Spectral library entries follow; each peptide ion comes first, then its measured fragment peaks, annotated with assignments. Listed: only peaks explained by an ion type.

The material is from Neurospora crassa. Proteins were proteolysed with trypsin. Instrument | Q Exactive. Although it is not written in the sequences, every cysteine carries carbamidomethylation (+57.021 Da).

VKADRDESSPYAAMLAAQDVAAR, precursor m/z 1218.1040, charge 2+
112.087	26	imm R-NH3
158.093	75	y1-NH3
175.120	330	y1
176.121	19	y1 isotope
229.132	33	y2-NH3
244.093	23	QD internal
246.155	25	y2
274.123	32	AAM internal
300.168	23	y3-NH3
315.132	32	AQD internal
317.194	92	y3
343.160	23	QDV internal
416.262	999	y4
531.290	40	y5
570.334	39	b5
685.364	270	b6
695.837	33	b13 2+
696.337	34	b13 2+ isotope
730.378	83	y7
801.416	78	y8
814.397	124	b7
844.393	28	b16-H2O 2+
884.396	30	b8-NH3
914.501	76	y9
970.450	32	b9-H2O
971.435	29	b9-NH3
988.460	37	b9
1002.971	79	y19-NH3 2+
1010.476	42	b19 2+
1011.491	438	y19 2+
1045.541	70	y10
1116.572	102	y11
1187.602	74	y12
1209.104	228	prec-H2O 2+
1209.595	435	prec-NH3 2+
1248.576	27	b11
1390.660	29	b13
1447.737	267	y14
1621.814	150	y16
1865.840	24	y18
1866.858	33	y18 isotope
2019.958	177	b19
ID confidence: high